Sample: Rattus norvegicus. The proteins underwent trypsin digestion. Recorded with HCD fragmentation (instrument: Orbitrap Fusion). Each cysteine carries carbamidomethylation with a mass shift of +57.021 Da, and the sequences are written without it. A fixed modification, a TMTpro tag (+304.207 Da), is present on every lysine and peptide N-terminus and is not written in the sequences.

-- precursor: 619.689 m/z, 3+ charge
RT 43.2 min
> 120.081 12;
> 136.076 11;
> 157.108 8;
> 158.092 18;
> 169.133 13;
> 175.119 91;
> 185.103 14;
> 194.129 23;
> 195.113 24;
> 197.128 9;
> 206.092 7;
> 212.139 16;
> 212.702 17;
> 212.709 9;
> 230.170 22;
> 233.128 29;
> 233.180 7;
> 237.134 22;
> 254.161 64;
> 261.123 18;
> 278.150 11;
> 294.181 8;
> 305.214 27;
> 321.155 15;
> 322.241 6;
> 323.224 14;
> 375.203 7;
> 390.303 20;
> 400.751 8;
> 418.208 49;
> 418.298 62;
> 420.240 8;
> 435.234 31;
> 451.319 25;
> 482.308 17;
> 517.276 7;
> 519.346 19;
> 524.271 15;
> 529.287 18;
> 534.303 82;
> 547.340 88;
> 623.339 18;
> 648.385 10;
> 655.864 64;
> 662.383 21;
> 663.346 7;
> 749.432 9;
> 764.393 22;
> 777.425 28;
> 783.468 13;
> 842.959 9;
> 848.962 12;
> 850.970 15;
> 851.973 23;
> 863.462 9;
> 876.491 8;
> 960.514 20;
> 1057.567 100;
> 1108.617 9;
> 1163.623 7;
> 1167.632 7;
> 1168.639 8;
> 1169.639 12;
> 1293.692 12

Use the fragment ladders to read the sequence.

Precursor m/z 619.689, charge 3+, neutral mass 1856.045 Da.

y ladder from the C-terminus, baseline water + proton = 19.018:
y1 175.119: +156.101 = R
y3 435.234: +260.115 = possibly L/I + M(+15.99), or P + Y
y4 534.303: +99.069 = V
y5 663.346: +129.043 = E
y6 764.393: +101.047 = T
y7 863.462: +99.069 = V
y8 960.514: +97.052 = P
y9 1057.567: +97.053 = P
Delta (MH+ - last y): 799.49 = a gap (residues unknown)

The b series goes from the N-terminus, and its starting value is a proton (1.007):
b1 418.298: +417.291 = L/I with the terminal +304.21
b2 547.340: +129.042 = E

Given the precursor mass, the b ion at 547.340 and the y ion at 1057.567 break bonds that are 253.15 apart: possibly P + R

Reading, N- to C-terminus: LE[gap 253.15]PPVTEV[gap 260.115]R (unresolved stretches are given as masses). L is written for L/I.

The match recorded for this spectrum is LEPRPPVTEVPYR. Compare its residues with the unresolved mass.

Gap 253.15 -> PR (253.154)
Gap 260.115 -> PY (260.116)
Whole peptide: calculated 1856.048 Da, measured 1856.045.

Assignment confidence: 99%
Identified fragments:
- 175.119: y1
- 435.234: y3
- 534.303: y4
- 663.346: y5
- 764.393: y6
- 863.462: y7
- 960.514: y8
- 1057.567: y9
- 529.287: y9++
- 655.864: y11++
- 418.298: b1
- 547.340: b2
- 400.751: b4++
- 662.383: b9++
- 157.108: y1-H2O
- 158.092: y1-NH3
- 321.155: y2-NH3
- 418.208: y3-NH3
- 517.276: y4-NH3
- 1293.692: y11-NH3
- 783.468: b4-NH3
- 390.303: a1
- 519.346: a2
- 169.133: int(PV-CO)
- 195.113: int(PP)
- 197.128: int(PV)
- 233.128: int(PY-CO)
- 254.161: int(PR)
- 261.123: int(PY)
- 294.181: int(PPV)
- 524.271: int(PPVTE)
- 623.339: int(PPVTEV)
- 648.385: int(PRPPVT)
- 136.076: imm(Y)
- 305.214: cleaved tag